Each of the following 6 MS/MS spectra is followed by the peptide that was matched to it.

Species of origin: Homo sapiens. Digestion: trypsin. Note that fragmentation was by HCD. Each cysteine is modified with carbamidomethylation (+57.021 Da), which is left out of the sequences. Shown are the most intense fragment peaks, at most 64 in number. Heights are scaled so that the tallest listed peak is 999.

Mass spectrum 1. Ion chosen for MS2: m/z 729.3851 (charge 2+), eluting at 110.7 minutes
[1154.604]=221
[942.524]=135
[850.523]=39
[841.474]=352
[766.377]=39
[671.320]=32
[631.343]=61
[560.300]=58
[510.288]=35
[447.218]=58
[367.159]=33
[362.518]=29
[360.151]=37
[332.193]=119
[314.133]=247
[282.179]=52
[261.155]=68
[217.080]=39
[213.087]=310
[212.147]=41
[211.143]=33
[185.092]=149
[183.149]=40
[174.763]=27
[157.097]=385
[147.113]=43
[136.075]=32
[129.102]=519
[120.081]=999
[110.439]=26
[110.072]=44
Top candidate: [Carbamyl]-LFPDTPLALDANK 0.99
Mods: carbamylation on the N-terminus
Explained intensity: 91%
Order taken from the database: P3-D4, P6-L7
Ion assignments:
ion	m/z
immonium F	120.081
a1	129.102
y1	147.113
b1	157.097
PL-CO internal	183.149
PD-CO internal	185.092
PL internal	211.143
PD internal	213.087
DT internal	217.080
y2	261.155
PLA internal	282.179
PDT internal	314.133
y3	332.193
y4	447.218
PLALD internal	510.288
y5	560.300
y6	631.343
y8	841.474
y9	942.524
y11	1154.604

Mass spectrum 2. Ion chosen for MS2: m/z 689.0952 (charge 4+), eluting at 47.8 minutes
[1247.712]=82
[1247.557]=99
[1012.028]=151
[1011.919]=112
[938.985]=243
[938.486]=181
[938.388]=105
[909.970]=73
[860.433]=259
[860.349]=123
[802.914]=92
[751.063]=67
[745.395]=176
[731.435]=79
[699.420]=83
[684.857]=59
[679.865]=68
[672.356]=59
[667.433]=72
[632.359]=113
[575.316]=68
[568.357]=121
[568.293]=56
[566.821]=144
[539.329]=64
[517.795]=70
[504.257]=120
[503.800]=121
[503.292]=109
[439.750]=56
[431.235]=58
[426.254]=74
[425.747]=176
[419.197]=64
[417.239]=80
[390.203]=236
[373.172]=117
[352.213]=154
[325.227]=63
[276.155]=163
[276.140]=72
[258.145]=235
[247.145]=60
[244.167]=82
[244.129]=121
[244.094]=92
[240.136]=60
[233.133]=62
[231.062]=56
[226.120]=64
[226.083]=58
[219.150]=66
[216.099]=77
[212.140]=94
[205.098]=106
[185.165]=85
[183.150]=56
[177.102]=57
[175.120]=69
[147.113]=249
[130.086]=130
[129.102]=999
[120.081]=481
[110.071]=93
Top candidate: KM[Oxidation]IDKVFGVDDNQDYNRPVINEK 0.90
Mods: oxidation on M2
Explained intensity: 51%
Order taken from the database: K1-M2, I3-D4, G8-V9, N12-D14, Y15-R17, P18-V19
Ion assignments:
ion	m/z
immonium F	120.081
y1-H2O	129.102
y1-NH3	130.086
y1	147.113
b2-CH4SO	212.140
y2-H2O	258.145
b2	276.140
y2	276.155
b3-CH4SO	325.227
y3-NH3	373.172
y3	390.203
FGVD internal	419.197
b7-NH3^2	431.235
b7^2	439.750
y4	503.292
b4	504.257
b9^2	517.795
y9^2	566.821
b10^2	575.316
b5	632.359
precursor-NH3^4	684.857
y6	699.420
b6	731.435
y12^2	745.395

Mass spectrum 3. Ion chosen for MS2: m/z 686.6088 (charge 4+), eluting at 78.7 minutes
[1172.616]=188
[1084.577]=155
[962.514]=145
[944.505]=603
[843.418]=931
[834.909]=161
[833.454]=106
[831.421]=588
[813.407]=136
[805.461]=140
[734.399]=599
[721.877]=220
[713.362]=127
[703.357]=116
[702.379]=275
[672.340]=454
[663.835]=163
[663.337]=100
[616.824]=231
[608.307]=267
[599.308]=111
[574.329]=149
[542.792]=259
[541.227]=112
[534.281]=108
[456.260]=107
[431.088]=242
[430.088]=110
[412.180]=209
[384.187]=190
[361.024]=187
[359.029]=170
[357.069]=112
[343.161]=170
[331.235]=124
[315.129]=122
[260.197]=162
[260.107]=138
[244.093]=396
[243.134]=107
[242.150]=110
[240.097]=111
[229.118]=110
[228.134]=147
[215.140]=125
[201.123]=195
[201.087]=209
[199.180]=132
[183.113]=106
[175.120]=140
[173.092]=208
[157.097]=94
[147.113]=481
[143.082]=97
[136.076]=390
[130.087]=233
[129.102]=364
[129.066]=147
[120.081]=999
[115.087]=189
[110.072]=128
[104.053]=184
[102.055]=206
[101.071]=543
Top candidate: RVNKEESLQMQVQDILEQNEALK isolated at M+1 0.90
Mods: none
Explained intensity: 64%
Order taken from the database: R1-Q9, D14-I15, Q18-E20
Ion assignments:
ion	m/z
immonium Q	101.071
immonium E	102.055
immonium M	104.053
b2-NH3^2	120.081
y1-H2O	129.102
y1-NH3	130.087
y1	147.113
EA-CO internal	173.092
SL-H2O internal	183.113
EA internal	201.087
SL internal	201.123
LE-CO internal	215.140
QV internal	228.134
DI internal	229.118
LQ internal	242.150
LE internal	243.134
QD internal	244.093
QM internal	260.107
y2	260.197
NEA internal	315.129
y3	331.235
VQD internal	343.161
b9-NH3^2	534.281
b9^2	542.792
b10-H2O^2	599.308
b10^2	608.307
b11-H2O^2	663.337
b11-H2O^2 M+1	663.835
b11^2	672.340
y6	702.379
b12-NH3^2	713.362
b12^2	721.877
y7-H2O	813.407
y7	831.421
b14-NH3^2	834.909
y8	944.505
b9	1084.577
y10	1172.616

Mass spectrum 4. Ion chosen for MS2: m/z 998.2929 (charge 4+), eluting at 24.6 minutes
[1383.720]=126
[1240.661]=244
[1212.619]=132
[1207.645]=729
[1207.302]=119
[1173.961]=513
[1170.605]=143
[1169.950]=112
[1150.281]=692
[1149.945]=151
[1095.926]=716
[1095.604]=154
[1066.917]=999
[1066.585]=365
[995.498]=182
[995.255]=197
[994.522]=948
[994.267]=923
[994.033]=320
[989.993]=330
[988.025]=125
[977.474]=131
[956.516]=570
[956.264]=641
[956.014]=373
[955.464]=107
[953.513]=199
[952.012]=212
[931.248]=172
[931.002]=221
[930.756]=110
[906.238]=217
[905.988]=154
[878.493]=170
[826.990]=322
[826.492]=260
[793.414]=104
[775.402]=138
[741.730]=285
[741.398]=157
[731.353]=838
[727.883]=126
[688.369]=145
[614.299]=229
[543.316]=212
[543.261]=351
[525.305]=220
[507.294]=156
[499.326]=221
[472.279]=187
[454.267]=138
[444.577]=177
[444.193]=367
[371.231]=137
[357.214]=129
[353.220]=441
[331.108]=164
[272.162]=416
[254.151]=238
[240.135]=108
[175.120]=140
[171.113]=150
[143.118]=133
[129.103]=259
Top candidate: GITVTAYSPLGSPDRPWAKPEDPSLLEDPKIKEIAAK 0.90
Mods: none
Explained intensity: 32%
Order taken from the database: G1-I2, P9-D22, P23-D28, P29-K37
Ion assignments:
ion	m/z
y1-H2O	129.103
a2	143.118
b2	171.113
b3-H2O	254.151
b3	272.162
b4-H2O	353.220
b4	371.231
b5-H2O	454.267
b5	472.279
y9^2	499.326
b6-H2O	525.305
b6	543.316
b7-H2O	688.369
b8-H2O	775.402
b8	793.414
y15^2	826.492
y15^2 M+1	826.990
precursor-NH3^4	994.033
y29^3	1066.585
y29^3 M+1	1066.917
y30^3	1095.604
y31^3	1149.945
y33^3	1207.302

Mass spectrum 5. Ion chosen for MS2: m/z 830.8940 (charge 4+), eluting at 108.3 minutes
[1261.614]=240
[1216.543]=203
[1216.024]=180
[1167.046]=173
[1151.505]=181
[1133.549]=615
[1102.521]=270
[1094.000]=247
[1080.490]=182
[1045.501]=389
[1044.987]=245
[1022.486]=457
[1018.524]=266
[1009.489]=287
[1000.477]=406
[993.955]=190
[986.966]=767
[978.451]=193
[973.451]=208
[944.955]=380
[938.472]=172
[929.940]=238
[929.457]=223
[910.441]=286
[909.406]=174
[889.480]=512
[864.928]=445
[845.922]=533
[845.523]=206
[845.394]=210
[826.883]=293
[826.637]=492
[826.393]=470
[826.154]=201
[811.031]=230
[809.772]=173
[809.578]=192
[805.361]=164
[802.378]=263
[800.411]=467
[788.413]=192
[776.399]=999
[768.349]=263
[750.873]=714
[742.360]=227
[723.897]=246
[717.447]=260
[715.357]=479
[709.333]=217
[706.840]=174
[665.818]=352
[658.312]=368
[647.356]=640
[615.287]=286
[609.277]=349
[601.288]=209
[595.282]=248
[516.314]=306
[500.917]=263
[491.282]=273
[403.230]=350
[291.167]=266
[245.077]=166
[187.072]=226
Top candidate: DAGDKDKEQELSEEDKQLQDELEMLVER isolated at M+1 0.90
Mods: none
Explained intensity: 35%
Order taken from the database: D1-A2, G3-L11, S12-K16, Q17-L18, V26-R28
Ion assignments:
ion	m/z
b2	187.072
y3	403.230
y4	516.314
b11^2	615.287
y5	647.356
y6	776.399
b21^3	811.031
precursor-NH3^4	826.393
precursor-NH3^4 M+1	826.637
precursor-NH3^4 M+2	826.883
y14-NH3^2	864.928
y7	889.480
b16^2	909.406
y15-NH3^2	929.457
y8	1018.524
b19^2	1094.000
y9	1133.549
y10	1261.614

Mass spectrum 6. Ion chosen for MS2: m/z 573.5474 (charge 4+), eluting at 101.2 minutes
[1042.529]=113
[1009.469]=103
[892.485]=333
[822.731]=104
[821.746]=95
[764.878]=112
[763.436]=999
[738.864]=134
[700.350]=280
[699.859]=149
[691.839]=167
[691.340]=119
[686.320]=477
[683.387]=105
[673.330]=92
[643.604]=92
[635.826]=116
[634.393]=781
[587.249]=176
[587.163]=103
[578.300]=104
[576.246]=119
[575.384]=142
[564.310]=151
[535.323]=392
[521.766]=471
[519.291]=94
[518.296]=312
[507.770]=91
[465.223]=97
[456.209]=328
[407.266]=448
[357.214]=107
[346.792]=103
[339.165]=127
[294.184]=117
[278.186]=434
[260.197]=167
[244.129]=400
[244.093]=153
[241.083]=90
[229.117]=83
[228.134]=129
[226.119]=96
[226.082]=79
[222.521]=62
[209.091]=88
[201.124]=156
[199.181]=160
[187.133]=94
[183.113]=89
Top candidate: KDPDMVKDIINEEEVQFLK isolated at M+1 0.90
Mods: none
Explained intensity: 66%
Order taken from the database: K1-D2, P3-D4, K7-D8, I10-E12, L18-K19
Ion assignments:
ion	m/z
DI-CO internal	201.124
NE-H2O internal	226.082
b2-H2O	226.119
IN internal	228.134
DI internal	229.117
NE internal	244.093
b2	244.129
y2	260.197
KDI internal	357.214
y3	407.266
b4	456.209
b8^2	465.223
y4-NH3	518.296
b9^2	521.766
y4	535.323
b5	587.249
y5	634.393
b6	686.320
b12-NH3^2	691.340
b12-NH3^2 M+1	691.839
b12^2	699.859
y6	763.436
y7	892.485
b9	1042.529